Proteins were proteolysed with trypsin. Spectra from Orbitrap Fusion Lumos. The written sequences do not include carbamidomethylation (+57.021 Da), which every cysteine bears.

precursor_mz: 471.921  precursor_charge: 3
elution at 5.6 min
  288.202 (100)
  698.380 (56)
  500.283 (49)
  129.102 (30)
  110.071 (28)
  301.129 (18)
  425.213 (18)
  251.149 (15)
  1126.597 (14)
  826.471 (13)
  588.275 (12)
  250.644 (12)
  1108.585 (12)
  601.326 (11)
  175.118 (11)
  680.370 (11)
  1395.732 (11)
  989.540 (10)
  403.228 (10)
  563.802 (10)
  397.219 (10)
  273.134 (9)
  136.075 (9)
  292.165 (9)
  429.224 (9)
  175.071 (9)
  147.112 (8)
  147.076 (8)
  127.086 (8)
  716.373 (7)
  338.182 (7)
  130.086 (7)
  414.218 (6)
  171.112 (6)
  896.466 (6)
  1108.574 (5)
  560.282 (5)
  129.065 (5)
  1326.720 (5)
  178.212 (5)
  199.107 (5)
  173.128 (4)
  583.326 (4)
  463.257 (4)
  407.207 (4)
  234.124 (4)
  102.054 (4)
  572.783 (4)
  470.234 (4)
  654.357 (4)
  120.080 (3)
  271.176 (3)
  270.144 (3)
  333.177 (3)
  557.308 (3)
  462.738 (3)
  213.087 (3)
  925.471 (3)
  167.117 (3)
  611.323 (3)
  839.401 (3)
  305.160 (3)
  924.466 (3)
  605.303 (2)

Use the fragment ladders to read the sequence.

Given a precursor m/z of 471.921 and a charge of 3+, the neutral mass equals 1412.741 Da.

The y ladder begins at 19.018 (water plus a proton) and is read from the C-terminus:
y1 175.118: +156.100 = R
y2 288.202: +113.084 = L/I
y3 403.228: +115.026 = D
y4 500.283: +97.055 = P
y5 601.326: +101.043 = T
y6 698.380: +97.054 = P
y7 826.471: +128.091 = K
y8 989.540: +163.069 = Y
y9 1126.597: +137.057 = H
y11 1326.720: +200.123 = a gap consistent with L/I + S, or T + V
Step from the final y ion to the whole peptide (MH+): 87.03 = S

b series, read from the N-terminus, starting from a proton (1.007):
b2 175.071: +174.064 = tentatively S + S
b4 425.213: +250.142 = a gap consistent with H + L/I
b5 588.275: +163.062 = Y
b6 716.373: +128.098 = K

Across the two ladders, b 175.071 to the complement of y 1326.720: 87.04 = S
Across the two ladders, b 175.071 to the complement of y 1126.597: 113.09 = L/I

SSLHYKPTPDLR, calculated mass 1412.741 Da, is the peptide that was matched. The mass differences alone cannot distinguish L from I.

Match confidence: 99%
Peak assignments: 175.12 y1 +R | 288.20 y2 +L | 403.23 y3 +D | 500.28 y4 +P | 250.64 y4(2+) | 601.33 y5 +T | 698.38 y6 +P | 826.47 y7 +K | 989.54 y8 +Y | 1126.60 y9 +H | 563.80 y9(2+) | 1326.72 y11 +SL | 175.07 b2 +SS | 425.21 b4 +LH | 588.28 b5 +Y | 716.37 b6 +K | 271.18 y2-NH3 | 292.17 y5-H2O(2+) | 680.37 y6-H2O | 1108.59 y9-H2O | 270.14 b3-H2O | 896.47 b8-H2O | 147.08 a2 | 397.22 a4 | 560.28 a5 | 171.11 int PT-CO | 199.11 int PT | 213.09 int PD | 251.15 int LH | 273.13 int HY-CO | 301.13 int HY | 338.18 int SLH | 429.22 int HYK | 110.07 immonium H | 136.08 immonium Y